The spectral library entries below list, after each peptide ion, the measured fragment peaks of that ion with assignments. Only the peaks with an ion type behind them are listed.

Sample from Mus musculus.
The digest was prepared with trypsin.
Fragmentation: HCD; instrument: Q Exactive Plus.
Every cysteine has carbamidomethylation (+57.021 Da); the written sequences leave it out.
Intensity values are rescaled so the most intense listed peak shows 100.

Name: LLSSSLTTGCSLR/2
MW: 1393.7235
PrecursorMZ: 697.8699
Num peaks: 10
175.12 42 y1
199.18 88 a2
227.17 43 b2
592.29 28 y5
693.33 34 y6
794.38 76 y7
907.47 32 y8
994.50 26 y9
1081.53 28 y10
1168.56 100 y11
Confidence: 99%

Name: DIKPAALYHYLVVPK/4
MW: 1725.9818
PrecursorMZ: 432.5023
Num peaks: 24
129.10 71 y1-H2O
130.09 16 y1-NH3
136.08 29 Y immonium
147.11 25 y1
201.12 49 a2
226.15 22 y2-H2O
229.12 9 b2
240.13 13 internal-PAA
244.16 100 y2
249.16 8 internal-LY-CO
273.13 9 internal-YH-CO
277.15 9 internal-LY
301.13 23 internal-YH
343.24 10 y3
368.23 12 internal-KPAA
414.21 13 internal-LYH
428.26 19 y7++
464.19 9 internal-YHY
509.79 8 y8++
513.28 9 internal-HYLV
525.30 14 b5
577.28 10 internal-LYHY
596.34 10 b6
718.45 14 y6
Confidence: 99%

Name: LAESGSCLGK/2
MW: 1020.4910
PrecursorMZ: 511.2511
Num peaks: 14
84.04 15 E-H2O immonium
84.08 45 K-NH3 immonium
86.10 100 L/I immonium
102.06 12 E immonium
129.10 39 y1-H2O
130.09 15 y1-NH3
147.11 19 y1
157.13 31 a2
185.13 28 b2
204.13 7 y2
621.30 8 y6
708.33 19 y7
837.38 17 y8
908.41 10 y9
Confidence: 99%

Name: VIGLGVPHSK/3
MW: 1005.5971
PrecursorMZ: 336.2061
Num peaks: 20
70.07 14 P immonium
72.08 54 V immonium
84.08 13 K-NH3 immonium
86.10 100 L/I immonium
110.07 8 H immonium
129.10 14 y1-H2O
130.09 4 y1-NH3
143.12 28 internal-IG-CO
147.11 9 y1
171.11 9 internal-IG
185.16 22 a2
197.13 3 internal-VP
213.16 3 b2
228.13 7 internal-GLG
234.14 3 y2
235.12 14 internal-PH
371.20 5 y3
450.24 5 y4-H2O
468.26 24 y4
624.34 11 y6
Confidence: 99%